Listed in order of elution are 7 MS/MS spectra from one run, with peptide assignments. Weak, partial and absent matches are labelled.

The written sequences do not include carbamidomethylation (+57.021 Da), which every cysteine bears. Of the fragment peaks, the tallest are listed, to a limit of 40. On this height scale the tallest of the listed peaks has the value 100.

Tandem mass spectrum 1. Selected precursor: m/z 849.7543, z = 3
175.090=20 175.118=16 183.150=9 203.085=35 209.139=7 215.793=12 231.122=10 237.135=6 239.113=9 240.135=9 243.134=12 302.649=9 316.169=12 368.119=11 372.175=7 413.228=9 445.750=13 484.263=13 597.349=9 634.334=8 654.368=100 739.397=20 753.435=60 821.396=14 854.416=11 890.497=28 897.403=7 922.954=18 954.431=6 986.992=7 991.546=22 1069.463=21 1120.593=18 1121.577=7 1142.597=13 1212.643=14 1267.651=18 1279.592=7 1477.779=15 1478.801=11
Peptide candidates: {"AMLEEKHDDPIFETHVGIAHTR isolated at M+1": "secure, 99%"}
Chemical formula: C111H172N32O35S | Calculated monoisotopic mass: 2545.2384 Da | Explained intensity: 86%
Identified fragments: a2 (175.090); y1 (175.118); b2 (203.085); HV-CO internal (209.139); HV internal (237.135); TH internal (239.113); LE internal (243.134); b3 (316.169); HDD internal (368.119); LEE internal (372.175); y3 (413.228); y8++ (445.750); y4 (484.263); y5 (597.349); y11++ (634.334); y6 (654.368); y13++ (739.397); y7 (753.435); b7-H2O (821.396); y15++ (854.416); y8 (890.497); b15++ (897.403); y16++ (922.954); b8 (954.431); y17++ (986.992); y9 (991.546); b9 (1069.463); y10 (1120.593); y11 (1267.651); b11 (1279.592); y13 (1477.779)

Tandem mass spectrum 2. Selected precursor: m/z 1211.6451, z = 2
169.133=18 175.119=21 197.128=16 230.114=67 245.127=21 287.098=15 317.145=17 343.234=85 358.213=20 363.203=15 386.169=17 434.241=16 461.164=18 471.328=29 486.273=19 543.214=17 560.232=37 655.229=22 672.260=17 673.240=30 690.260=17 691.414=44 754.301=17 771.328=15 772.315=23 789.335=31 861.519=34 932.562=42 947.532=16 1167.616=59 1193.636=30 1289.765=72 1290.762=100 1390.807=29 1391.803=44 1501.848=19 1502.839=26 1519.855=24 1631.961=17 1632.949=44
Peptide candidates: {"TQSSDGNVLQTPFIAGIGYKPVK isolated at M+2": "favoured, 75%", "TQSSDGNVLQ(+0.98)TPFIAGIGYKPVK isolated at M+1": "outside chance, 25%"}
Identified fragments, taking the likeliest candidate: PV-CO internal (169.133); PV internal (197.128); b2 (230.114); PF internal (245.127); DGN internal (287.098); b3 (317.145); y3 (343.234); PFI internal (358.213); b4-H2O (386.169); y4 (471.328); PFIAG internal (486.273); b7-H2O (672.260); b7-NH3 (673.240); b7 (690.260); y6 (691.414); b8-H2O (771.328); b8-NH3 (772.315); b8 (789.335); y8 (861.519); y9 (932.562); y12 (1289.765); y12 isotope (1290.762); y13 (1390.807); y13 isotope (1391.803); y14-NH3 (1501.848); y14-NH3 isotope (1502.839); y15 (1631.961)

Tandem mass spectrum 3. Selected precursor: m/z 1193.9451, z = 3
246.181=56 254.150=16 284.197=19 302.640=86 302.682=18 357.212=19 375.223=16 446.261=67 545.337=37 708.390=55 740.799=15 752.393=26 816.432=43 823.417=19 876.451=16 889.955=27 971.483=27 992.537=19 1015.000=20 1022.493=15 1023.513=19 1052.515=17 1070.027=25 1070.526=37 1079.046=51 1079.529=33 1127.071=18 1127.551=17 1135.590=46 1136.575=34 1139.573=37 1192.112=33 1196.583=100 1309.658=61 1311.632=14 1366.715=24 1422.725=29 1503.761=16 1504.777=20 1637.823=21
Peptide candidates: {"LIGTASTTKHENLHQFYSQLIGSTQDYVAEVK isolated at M+1": "secure, 99%"}
Chemical formula: C159H248N42O52 | Calculated monoisotopic mass: 3577.8053 Da | Explained intensity: 75%
Identified fragments: y2 (246.181); b3 (284.197); y3-H2O (357.212); y3 (375.223); y4 (446.261); y5 (545.337); y6 (708.390); b14++ (752.393); b15++ (816.432); y7 (823.417); b16++ (889.955); b17++ (971.483); b10-H2O (992.537); b18++ (1015.000); y9 (1052.515); b19-H2O++ (1070.027); b19-NH3++ (1070.526); b19++ (1079.046); b20-NH3++ (1127.071); b20++ (1135.590); y10 (1139.573); b21++ (1192.112); y11 (1196.583); y12 (1309.658); b13 (1366.715); y13 (1422.725); y15 (1637.823)

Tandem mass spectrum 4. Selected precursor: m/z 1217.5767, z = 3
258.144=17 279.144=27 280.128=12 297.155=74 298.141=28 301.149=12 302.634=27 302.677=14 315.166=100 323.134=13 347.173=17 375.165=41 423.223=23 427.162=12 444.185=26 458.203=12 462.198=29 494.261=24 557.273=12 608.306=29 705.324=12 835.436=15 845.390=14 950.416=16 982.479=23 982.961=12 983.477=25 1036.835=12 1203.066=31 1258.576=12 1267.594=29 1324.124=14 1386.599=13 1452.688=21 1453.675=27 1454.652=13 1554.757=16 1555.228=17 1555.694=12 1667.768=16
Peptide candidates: {"NSLPEPNYSIEGN(+0.98)GIVTCHIGEHFFNINAFEK isolated at M+2": "uncertain, 45%", "NSLPEPNYSIEGNGIVTCHIGEHFFN(+0.98)INAFEK isolated at M+2": "uncertain, 40%"}
Identified fragments, taking the likeliest candidate: y2-H2O (258.144); b3-H2O (297.155); b3-NH3 (298.141); b3 (315.166); PNY internal (375.165); y3 (423.223); PNYS internal (462.198); y4 (494.261); y5 (608.306); y7 (835.436); y16++ (982.479); y21++ (1203.066); y22-H2O++ (1258.576); y22++ (1267.594); y23++ (1324.124); y12 (1452.688); y27++ (1554.757); y29++ (1667.768)

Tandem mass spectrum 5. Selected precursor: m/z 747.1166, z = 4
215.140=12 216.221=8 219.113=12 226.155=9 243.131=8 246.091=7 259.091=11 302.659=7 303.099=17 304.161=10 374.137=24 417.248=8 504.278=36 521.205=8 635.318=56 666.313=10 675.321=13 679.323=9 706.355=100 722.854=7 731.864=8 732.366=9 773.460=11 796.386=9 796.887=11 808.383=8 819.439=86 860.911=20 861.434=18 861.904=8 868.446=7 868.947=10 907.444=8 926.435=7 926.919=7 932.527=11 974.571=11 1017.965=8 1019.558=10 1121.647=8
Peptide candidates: {"KPFLKDDGSEMTIEEMNSLLAMSLER isolated at M+1": "secure, 98%"}
Chemical formula: C127H210N32O44S3 | Calculated monoisotopic mass: 2983.4341 Da | Explained intensity: 71%
Identified fragments: TI internal (215.140); b2 (226.155); MN internal (246.091); EE internal (259.091); y2 (304.161); y3 (417.248); y4 (504.278); y5 (635.318); b12-H2O++ (666.313); b12++ (675.321); y6 (706.355); b13-H2O++ (722.854); b13++ (731.864); b13++ isotope (732.366); b14++ (796.386); b14++ isotope (796.887); y7 (819.439); b15++ (860.911); b16++ (926.435); y8 (932.527); b18-H2O++ (1017.965); y9 (1019.558)

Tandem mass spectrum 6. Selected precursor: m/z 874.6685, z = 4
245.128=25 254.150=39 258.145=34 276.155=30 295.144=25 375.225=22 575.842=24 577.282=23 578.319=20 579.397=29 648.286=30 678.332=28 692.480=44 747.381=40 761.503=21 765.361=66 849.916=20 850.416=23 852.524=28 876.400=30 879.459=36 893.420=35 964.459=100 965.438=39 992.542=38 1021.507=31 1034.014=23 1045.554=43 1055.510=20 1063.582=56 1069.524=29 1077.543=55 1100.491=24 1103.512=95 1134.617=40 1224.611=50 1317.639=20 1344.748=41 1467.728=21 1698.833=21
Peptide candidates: {"LSAPFHNWM(+15.99)QQAEEDLLDKFIAQSTSDVEK isolated at M+2": "uncertain, 50%", "LSAPFHNWM(+15.99)QQ(+0.98)AEEDLLDKFIAQSTSDVEK isolated at M+1": "outside chance, 15%", "LSAPFHNWM(+15.99)Q(+0.98)QAEEDLLDKFIAQSTSDVEK isolated at M+1": "outside chance, 15%", "LSAPFHN(+0.98)WM(+15.99)QQAEEDLLDKFIAQSTSDVEK isolated at M+1": "outside chance, 5%"}
Identified fragments, taking the likeliest candidate: PF internal (245.128); b3-H2O (254.150); y2-H2O (258.145); y2 (276.155); y3 (375.225); y5 (577.282); y6 (678.332); y7 (765.361); y8-NH3 (876.400); y8 (893.420); y9 (964.459); y18++ (1034.014); y19++ (1069.524); y10 (1077.543); b9 (1100.491); y11 (1224.611); y13 (1467.728)

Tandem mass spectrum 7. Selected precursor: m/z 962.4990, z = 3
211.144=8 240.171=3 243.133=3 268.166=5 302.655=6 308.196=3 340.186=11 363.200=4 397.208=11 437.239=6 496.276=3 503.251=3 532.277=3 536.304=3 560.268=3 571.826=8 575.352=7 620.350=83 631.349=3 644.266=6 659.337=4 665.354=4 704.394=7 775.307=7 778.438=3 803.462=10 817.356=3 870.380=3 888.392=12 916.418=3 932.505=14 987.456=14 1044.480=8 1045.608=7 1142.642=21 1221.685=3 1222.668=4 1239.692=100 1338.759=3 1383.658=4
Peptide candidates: {"AAGEEWMLVGPLEYVPPIEVEIVSTR isolated at M+1": "secure, 99%"}
Chemical formula: C132H206N30O40S | Calculated monoisotopic mass: 2883.4728 Da | Explained intensity: 90%
Identified fragments: PL internal (211.144); LE internal (243.133); GPL internal (268.166); PPI internal (308.196); PLE internal (340.186); y3 (363.200); GPLE internal (397.208); PPIE internal (437.239); PLEY internal (503.251); PPIEV internal (536.304); y10++ (571.826); y5 (575.352); y11++ (620.350); b6 (644.266); PPIEVE internal (665.354); y6 (704.394); b7 (775.307); y7 (803.462); b8-H2O (870.380); b8 (888.392); y8 (932.505); b9 (987.456); b10 (1044.480); y10 (1142.642); y11-H2O (1221.685); y11-NH3 (1222.668); y11 (1239.692); y12 (1338.759); b13 (1383.658)

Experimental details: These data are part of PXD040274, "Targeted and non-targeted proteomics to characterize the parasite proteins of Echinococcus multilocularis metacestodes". The sample derives from Echinococcus multilocularis. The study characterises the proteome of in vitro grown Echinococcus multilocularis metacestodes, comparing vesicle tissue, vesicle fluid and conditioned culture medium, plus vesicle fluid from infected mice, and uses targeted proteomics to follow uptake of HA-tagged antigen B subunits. Peptides were produced with trypsin as the protease. The fragments were produced by HCD.